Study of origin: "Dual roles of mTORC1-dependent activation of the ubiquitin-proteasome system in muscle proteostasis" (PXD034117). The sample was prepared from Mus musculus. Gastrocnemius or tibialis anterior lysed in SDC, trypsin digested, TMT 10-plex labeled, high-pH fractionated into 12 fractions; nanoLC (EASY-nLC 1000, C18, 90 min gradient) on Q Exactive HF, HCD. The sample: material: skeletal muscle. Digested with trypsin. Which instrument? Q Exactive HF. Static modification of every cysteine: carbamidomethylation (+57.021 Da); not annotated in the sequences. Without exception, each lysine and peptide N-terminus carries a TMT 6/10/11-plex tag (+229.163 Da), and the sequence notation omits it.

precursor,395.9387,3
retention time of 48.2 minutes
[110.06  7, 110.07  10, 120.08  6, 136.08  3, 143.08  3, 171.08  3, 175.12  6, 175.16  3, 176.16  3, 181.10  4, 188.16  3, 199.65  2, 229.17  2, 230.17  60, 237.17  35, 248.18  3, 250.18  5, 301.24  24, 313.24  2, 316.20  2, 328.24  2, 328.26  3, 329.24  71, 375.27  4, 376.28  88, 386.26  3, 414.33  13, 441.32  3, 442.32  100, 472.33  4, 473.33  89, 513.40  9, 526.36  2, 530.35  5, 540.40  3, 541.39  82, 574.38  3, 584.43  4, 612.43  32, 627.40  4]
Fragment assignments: b2 (442.32); y2 (473.33); y1 (376.28); b3 (541.39); b1 (329.24); tag ion (230.17); y2²⁺ (237.17); b4 (612.43); a1 (301.24); a2 (414.33); a3 (513.40); a4 (584.43); y4-H2O (627.40); y3 (574.38)
Top hit: VIVATPK - high, 99%
Calculated monoisotopic mass: 1184.7898 Da | Mass error: +3.7 ppm | Intensity explained: 86% | Backbone bonds with an ion: 6 of 6 | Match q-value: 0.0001 | Stretches of unproven order: none